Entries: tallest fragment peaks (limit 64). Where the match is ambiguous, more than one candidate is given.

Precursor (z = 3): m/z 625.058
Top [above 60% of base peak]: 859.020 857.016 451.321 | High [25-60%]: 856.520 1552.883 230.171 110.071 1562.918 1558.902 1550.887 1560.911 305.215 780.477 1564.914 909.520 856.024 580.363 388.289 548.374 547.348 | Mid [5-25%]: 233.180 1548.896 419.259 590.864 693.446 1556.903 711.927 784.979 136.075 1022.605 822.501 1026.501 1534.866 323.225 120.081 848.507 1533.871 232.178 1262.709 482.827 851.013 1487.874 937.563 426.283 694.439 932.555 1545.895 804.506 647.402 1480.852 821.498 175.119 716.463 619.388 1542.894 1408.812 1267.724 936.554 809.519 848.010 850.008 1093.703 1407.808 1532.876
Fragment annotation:
- 451.32: y1 +K(tmtpro)
- 580.36: y2 +E
- 693.45: y3 +L
- 780.48: y4 +S
- 909.52: y5 +E
- 1022.61: y6 +L
- 419.26: b1 +(tmtpro)-N
- 426.28: b2 2+ +K(tmtpro)
- 482.83: b3 2+ +L
- 547.35: b4 2+ +E
- 590.86: b5 2+ +S
- 647.40: b6 2+ +L
- 711.93: b7 2+ +E
- 619.39: precursor-NH3 3+
- 305.22: tag ion
Top hit: (tmtpro)-NK(tmtpro)LESLEK(tmtpro)
Probability correct: 0.99
Chemical formula: C65[13C]21H148N14[15N]6O24
Calculated monoisotopic mass: 1872.1502 Da
Explained intensity: 25%
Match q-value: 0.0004
Source protein: BAR/IMD domain-containing adapter protein 2-like 1 (BAIAP2L1, Q9UHR4)
Residues: 128-135
Species: Homo sapiens
Precursor neutral mass: 1872.152 Da

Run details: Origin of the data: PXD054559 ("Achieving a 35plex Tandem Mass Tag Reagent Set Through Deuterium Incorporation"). Source species: Homo sapiens. Experimental condition: material: cells. Proteins were digested with trypsin. Which fragmentation method? HCD.